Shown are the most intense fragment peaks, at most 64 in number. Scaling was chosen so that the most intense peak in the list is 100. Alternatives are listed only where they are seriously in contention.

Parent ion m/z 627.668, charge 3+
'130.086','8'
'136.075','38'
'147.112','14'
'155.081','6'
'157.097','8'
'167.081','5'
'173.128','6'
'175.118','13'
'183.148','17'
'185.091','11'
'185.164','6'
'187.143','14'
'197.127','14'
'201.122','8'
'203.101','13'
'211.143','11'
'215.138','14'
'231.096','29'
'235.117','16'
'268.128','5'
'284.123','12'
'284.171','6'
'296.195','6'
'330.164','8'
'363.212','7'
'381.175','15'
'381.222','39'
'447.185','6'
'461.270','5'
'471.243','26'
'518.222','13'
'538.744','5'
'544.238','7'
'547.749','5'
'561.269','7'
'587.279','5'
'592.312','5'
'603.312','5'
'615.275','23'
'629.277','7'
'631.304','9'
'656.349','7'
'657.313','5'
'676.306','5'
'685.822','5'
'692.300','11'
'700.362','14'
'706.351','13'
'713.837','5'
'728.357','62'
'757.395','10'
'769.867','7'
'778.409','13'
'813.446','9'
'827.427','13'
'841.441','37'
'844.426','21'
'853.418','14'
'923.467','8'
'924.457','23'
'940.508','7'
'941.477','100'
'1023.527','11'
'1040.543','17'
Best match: LPPGEYAIVPSTFQPHK
Match confidence: secure, 99%
Formula: C89H133N21O24 | Calculated monoisotopic mass: 1879.9832 Da | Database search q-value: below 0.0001 | Organism: Sparus aurata | Neutral mass: 1879.982 Da | Order taken from the database: L1-P2, P3-A7, F13-Q14
What each peak is:
'130.086','8' [y1-NH3]
'136.075','38' [imm(Y)]
'147.112','14' [y1]
'155.081','6' [int(PG)]
'157.097','8' [int(PS-CO)]
'167.081','5' [int(PS-H2O)]
'173.128','6' [?]
'175.118','13' [?]
'183.148','17' [a2]
'185.091','11' [int(PS)]
'185.164','6' [?]
'187.143','14' [?]
'197.127','14' [int(VP)]
'201.122','8' [?]
'203.101','13' [?]
'211.143','11' [b2]
'215.138','14' [?]
'231.096','29' [?]
'235.117','16' [int(PH)]
'268.128','5' [?]
'284.123','12' [int(PGE)]
'284.171','6' [y2]
'296.195','6' [?]
'330.164','8' [?]
'363.212','7' [y3-H2O]
'381.175','15' [int(PPGE)]
'381.222','39' [y3]
'447.185','6' [int(PGEY)]
'461.270','5' [?]
'471.243','26' [y8 2+]
'518.222','13' [int(PGEYA)]
'538.744','5' [?]
'544.238','7' [int(PPGEY)]
'547.749','5' [?]
'561.269','7' [?]
'587.279','5' [?]
'592.312','5' [?]
'603.312','5' [?]
'615.275','23' [int(PPGEYA)]
'629.277','7' [?]
'631.304','9' [int(PGEYAI)]
'656.349','7' [y5]
'657.313','5' [?]
'676.306','5' [?]
'685.822','5' [?]
'692.300','11' [?]
'700.362','14' [a7]
'706.351','13' [?]
'713.837','5' [?]
'728.357','62' [b7]
'757.395','10' [y6]
'769.867','7' [?]
'778.409','13' [?]
'813.446','9' [a8]
'827.427','13' [?]
'841.441','37' [b8]
'844.426','21' [y7]
'853.418','14' [?]
'923.467','8' [y8-H2O]
'924.457','23' [y8-NH3]
'940.508','7' [b9]
'941.477','100' [y8]
'1023.527','11' [y9-NH3]
'1040.543','17' [y9]

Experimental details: The sample originates from Sparus aurata. Cleaved with trypsin. Source instrument: Q Exactive.